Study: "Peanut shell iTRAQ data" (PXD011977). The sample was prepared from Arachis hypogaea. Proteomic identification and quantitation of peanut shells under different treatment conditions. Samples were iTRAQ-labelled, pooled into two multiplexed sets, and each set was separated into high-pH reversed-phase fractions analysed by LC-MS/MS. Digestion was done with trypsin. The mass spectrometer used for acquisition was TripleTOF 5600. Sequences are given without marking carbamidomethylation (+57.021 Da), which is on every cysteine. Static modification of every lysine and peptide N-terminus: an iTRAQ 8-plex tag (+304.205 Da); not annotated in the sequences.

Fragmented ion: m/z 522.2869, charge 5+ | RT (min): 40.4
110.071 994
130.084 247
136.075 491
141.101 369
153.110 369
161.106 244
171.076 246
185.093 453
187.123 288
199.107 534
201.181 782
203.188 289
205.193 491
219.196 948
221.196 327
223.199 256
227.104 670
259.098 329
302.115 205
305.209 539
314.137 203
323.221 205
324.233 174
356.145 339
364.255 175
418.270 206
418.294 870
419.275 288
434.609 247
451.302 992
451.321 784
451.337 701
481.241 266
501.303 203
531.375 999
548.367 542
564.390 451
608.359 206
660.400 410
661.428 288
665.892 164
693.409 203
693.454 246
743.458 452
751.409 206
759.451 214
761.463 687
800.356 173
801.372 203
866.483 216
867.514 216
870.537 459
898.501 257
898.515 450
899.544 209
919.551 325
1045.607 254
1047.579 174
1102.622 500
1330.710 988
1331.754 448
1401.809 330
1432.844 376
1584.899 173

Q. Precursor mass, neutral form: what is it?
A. 2606.398 Da, found by subtracting 1.00728 from the m/z and multiplying the difference by 5.

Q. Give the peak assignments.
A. 451.32 = y1 +K | 693.45 = y3 +EL | 919.55 = y5 +PE | 418.29 = b1 +L | 531.38 = b2 +I | 761.46 = b4 +ET | 898.52 = b5 +H | 1045.61 = b6 +F | 1102.62 = b7 +G | 608.36 = b8^2+ +I | 1330.71 = b9 +D | 743.46 = b4-H2O | 870.54 = a5 | 314.14 = internal SPE | 356.15 = internal PEE | 481.24 = internal IETH | 110.07 = immonium H

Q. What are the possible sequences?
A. LIETHFGIDVATSPEELK
Conf.: almost certain, 99%

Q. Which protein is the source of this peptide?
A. EF-hand domain-containing protein (Ahy_A01g003983, A0A445EUE7), residues 402 to 419 (other genes whose proteins hold it: 1).

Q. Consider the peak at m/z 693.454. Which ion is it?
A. The ion at m/z 693.454 is y3, corresponding to the last 3 residues (ELK), charge 1+.

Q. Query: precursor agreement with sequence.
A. Error -16.7 ppm vs. calculated m/z 522.2956.